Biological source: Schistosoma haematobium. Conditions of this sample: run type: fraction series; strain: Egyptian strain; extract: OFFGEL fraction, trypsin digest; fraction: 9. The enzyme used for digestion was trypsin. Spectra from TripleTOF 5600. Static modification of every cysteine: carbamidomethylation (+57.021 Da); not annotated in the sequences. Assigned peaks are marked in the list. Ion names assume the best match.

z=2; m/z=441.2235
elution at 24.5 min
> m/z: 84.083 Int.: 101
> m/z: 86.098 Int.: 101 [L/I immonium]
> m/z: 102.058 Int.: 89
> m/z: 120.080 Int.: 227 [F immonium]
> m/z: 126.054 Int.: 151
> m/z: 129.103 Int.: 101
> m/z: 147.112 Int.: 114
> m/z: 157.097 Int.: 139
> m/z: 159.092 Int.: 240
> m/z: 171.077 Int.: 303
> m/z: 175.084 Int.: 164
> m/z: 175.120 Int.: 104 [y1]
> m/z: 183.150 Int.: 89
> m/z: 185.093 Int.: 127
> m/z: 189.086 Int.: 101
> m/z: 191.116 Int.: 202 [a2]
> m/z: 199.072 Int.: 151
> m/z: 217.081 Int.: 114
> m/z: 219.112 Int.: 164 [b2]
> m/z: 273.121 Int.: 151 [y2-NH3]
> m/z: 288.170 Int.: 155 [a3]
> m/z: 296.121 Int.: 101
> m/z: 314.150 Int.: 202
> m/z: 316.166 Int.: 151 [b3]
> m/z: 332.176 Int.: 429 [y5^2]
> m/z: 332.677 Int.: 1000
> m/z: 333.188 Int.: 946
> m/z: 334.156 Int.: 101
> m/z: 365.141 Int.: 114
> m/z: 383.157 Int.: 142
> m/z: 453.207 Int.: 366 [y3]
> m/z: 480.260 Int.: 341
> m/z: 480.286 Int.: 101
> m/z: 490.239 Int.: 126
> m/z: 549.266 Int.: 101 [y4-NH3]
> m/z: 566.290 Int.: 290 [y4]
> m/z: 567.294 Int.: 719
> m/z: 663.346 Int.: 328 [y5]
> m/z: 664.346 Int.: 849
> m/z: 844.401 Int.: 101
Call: FAPLYDR (0.95)
Molecular formula: C42H60N10O11; Calculated monoisotopic mass: 880.4443 Da; Error: -13.4 ppm; Explained intensity: 29%; Cleavages seen: 4 of 6; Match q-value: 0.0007; From protein: 10 kDa heat shock protein, mitochondrial (HSPE1, A0A922LE51); Location: 9-15; Species: Schistosoma haematobium; Neutral mass: 880.432 Da; Order taken from the database: F1-A2, Y5-D6